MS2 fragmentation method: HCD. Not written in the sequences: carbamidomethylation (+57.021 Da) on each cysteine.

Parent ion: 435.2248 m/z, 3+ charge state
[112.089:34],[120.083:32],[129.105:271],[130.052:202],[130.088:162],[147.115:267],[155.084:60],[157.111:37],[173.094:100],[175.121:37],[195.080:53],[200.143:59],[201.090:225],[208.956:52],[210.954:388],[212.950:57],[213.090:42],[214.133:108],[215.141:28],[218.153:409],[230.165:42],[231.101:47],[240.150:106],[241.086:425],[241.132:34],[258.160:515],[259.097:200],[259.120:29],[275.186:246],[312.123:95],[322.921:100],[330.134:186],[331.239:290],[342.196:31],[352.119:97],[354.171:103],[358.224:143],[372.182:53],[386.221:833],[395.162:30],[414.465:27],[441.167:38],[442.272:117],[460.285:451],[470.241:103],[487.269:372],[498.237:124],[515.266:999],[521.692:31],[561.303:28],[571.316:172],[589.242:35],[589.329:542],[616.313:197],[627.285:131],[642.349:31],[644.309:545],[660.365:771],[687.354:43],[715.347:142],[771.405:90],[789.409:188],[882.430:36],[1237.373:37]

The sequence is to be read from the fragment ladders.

For the precursor at m/z 435.2248 in charge state 3+, the neutral mass is 1302.653 Da.

y ladder from the C-terminus, baseline water + proton = 19.018:
y1 147.115: +128.097 = K
y2 218.153: +71.038 = A
y3 331.239: +113.086 = L/I
y4 460.285: +129.046 = E
y5 589.329: +129.044 = E
y6 660.365: +71.036 = A
y7 789.409: +129.044 = E
Subtract the last y ion from the whole peptide (MH+): 514.25 = a gap (residues unknown)

b series, N-terminal residue first, counted from a proton (1.007):
b2 258.160: +257.153 = a gap, perhaps E + K, or R + T
b3 386.221: +128.061 = Q
b4 515.266: +129.045 = E
b5 644.309: +129.043 = E
b6 715.347: +71.038 = A

What the steps support is [gap 257.153]QEEAEELAK; they leave the rest open. I and L are not distinguished.

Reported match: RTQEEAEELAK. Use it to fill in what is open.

RT accounts for the 257.153 gap (calc. 257.149).
The whole peptide comes to 1302.642 Da, against 1302.653 measured.

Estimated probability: 99%
Annotation:
112.089 → Imm-R-NH3
129.105 → y1-H2O+
130.088 → y1-NH3+
147.115 → y1+
173.094 → int(EA-CO)
200.143 → y2-H2O+
201.090 → int(EA)
218.153 → y2+
230.165 → a2+
231.101 → int(EE-CO)
240.150 → b2-H2O+
241.086 → int(EE-H2O)
241.132 → b2-NH3+
258.160 → b2+
259.097 → int(EE)
312.123 → int(EEA-H2O)
330.134 → int(EEA)
331.239 → y3+
354.171 → int(EEL-H2O)
358.224 → a3+
372.182 → int(EEL)
386.221 → b3+
442.272 → y4-H2O+
460.285 → y4+
487.269 → a4+
498.237 → b4-NH3+
515.266 → b4+
571.316 → y5-H2O+
589.329 → y5+
616.313 → a5+
627.285 → b5-NH3+
642.349 → y6-H2O+
644.309 → b5+
660.365 → y6+
687.354 → a6+
715.347 → b6+
771.405 → y7-H2O+
789.409 → y7+